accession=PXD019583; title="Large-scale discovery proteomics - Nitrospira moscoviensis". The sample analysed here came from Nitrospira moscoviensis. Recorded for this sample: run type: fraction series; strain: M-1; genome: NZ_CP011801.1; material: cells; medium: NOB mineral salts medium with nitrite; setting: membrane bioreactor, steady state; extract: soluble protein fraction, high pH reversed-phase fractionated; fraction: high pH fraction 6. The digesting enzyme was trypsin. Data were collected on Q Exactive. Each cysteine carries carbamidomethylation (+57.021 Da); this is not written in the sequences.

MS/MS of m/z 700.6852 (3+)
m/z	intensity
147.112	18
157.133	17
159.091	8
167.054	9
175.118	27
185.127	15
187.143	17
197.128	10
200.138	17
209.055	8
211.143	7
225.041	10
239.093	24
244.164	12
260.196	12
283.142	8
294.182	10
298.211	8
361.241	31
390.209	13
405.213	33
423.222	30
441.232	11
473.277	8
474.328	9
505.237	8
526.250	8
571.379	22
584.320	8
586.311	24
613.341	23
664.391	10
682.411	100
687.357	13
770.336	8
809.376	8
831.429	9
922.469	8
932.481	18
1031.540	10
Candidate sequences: {"LAQTEHELYQSLTPWQR": "90%"}
Formula: C94H142N26O29
Calculated mass: 2099.0436 Da
Matched intensity: 20%
Bond coverage: 6 of 16
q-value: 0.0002
Observed mass: 2099.034 Da
Stretches of unproven order: L1-A2, Q3-E7, Y9-L12, P14-Q16
Annotated peaks: 157.133 a2; 159.091 Imm-W; 175.118 y1; 185.127 b2; 526.250 b5-NH3; 586.311 y4; 687.357 y5; 809.376 b7; 922.469 b8